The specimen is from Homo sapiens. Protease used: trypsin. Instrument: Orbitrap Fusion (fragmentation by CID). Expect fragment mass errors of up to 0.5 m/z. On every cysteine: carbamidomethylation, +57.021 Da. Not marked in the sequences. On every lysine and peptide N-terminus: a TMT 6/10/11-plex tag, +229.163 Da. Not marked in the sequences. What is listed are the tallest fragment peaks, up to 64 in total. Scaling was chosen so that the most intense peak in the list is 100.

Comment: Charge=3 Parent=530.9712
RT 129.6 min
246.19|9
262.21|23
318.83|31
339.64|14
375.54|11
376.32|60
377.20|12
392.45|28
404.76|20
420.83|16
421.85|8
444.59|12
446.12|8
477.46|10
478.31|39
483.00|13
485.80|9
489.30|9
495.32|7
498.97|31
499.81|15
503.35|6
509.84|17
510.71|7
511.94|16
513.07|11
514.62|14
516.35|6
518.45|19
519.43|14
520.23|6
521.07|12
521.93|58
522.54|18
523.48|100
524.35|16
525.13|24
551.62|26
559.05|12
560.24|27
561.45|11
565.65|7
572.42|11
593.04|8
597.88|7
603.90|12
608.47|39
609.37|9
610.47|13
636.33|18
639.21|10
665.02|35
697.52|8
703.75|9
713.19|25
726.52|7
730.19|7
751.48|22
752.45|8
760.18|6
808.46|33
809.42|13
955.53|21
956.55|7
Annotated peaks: {"376.32": "y1", "523.48": "y2", "262.21": "y2^2+", "636.33": "y3", "318.83": "y3^2+", "392.45": "y4^2+", "420.83": "y5^2+", "477.46": "y6^2+", "751.48": "b5", "808.46": "b6", "404.76": "b6^2+", "955.53": "b7", "478.31": "b7^2+", "608.47": "b9^2+", "525.13": "precursor-18^3+", "377.20": "y1 13C", "524.35": "y2 13C", "752.45": "b5 13C", "809.42": "b6 13C", "956.55": "b7 13C"}
Best match: YSSAIGFLM(+15.99)K
Posterior probability: 99%
Theoretical neutral mass: 1589.8893 Da | Backbone bonds with an ion: 6 of 9 | Taxon: Homo sapiens